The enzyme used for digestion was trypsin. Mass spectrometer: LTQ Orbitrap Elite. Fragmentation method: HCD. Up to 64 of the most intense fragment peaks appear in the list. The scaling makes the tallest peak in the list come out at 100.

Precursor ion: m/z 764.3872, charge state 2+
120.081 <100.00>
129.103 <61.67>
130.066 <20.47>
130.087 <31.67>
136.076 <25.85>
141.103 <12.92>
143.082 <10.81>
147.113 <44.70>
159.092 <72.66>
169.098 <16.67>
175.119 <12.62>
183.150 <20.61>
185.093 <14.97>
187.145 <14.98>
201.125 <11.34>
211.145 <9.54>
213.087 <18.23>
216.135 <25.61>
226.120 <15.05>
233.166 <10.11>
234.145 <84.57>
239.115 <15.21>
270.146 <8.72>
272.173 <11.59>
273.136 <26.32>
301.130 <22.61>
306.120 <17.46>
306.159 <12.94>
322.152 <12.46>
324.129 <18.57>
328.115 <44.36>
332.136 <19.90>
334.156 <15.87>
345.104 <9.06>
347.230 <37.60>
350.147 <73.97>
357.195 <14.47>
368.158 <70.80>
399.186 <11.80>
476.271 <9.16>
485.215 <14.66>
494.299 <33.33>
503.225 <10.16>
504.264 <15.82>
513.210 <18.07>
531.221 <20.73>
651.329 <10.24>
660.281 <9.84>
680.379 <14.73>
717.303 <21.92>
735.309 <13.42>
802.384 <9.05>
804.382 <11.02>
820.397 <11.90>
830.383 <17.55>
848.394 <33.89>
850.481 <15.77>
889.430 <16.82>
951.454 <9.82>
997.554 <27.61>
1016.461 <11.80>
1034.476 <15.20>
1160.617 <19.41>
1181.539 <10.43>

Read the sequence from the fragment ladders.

The 2+ precursor at m/z 764.3872 corresponds to a neutral mass of 1526.760 Da.

For the y series, read from the C-terminus and start from water plus a proton (19.018):
y1 147.113: +128.095 = K
y2 234.145: +87.032 = S
y3 347.230: +113.085 = L/I
y4 494.299: +147.069 = F
y5 680.379: +186.080 = W
y7 850.481: +170.102 = a gap that could be A + V, or G + L/I
y8 997.554: +147.073 = F
y9 1160.617: +163.063 = Y
Interval from the last y ion to the full peptide (MH+): 367.15 = a stretch of undetermined residues

Stepping through the b ions from the N-terminus, beginning from a proton (1.007):
b(n) 368.158: +367.151 = a stretch of undetermined residues
b(n) 531.221: +163.063 = Y
b(n) 735.309: +204.088 = a gap that could be F + G
b(n) 848.394: +113.085 = L/I
b(n) 1034.476: +186.082 = W
b(n) 1181.539: +147.063 = F
The gap from the last b ion to the whole peptide (MH+, less water) is 328.22, which corresponds to a stretch of undetermined residues

Joining the ladders at b 735.309 and y 850.481: 57.02 = G

Reading, N- to C-terminus: [gap 367.151]YFGLWFLSK (unresolved stretches are given as masses). Any L could be I.

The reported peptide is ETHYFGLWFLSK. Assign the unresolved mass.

Gap 367.151 -> ETH (367.149)
Calculated mass 1526.756 Da; observed 1526.760 Da.

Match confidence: 0.99
Peak identities: 147.113 y1, 234.145 y2, 347.230 y3, 494.299 y4, 680.379 y5, 850.481 y7, 997.554 y8, 1160.617 y9, 368.158 b3, 531.221 b4, 735.309 b6, 848.394 b7, 1034.476 b8, 1181.539 b9, 129.103 y1-H2O, 130.087 y1-NH3, 216.135 y2-H2O, 213.087 b2-H2O, 350.147 b3-H2O, 513.210 b4-H2O, 660.281 b5-H2O, 717.303 b6-H2O, 830.383 b7-H2O, 1016.461 b8-H2O, 503.225 a4, 820.397 a7, 201.125 internal-LS, 239.115 internal-TH, 273.136 internal-HY-CO, 301.130 internal-HY, 306.159 internal-WF-CO, 334.156 internal-WF, 357.195 internal-GLW, 504.264 internal-FGLW, 120.081 immonium F, 136.076 immonium Y, 159.092 immonium W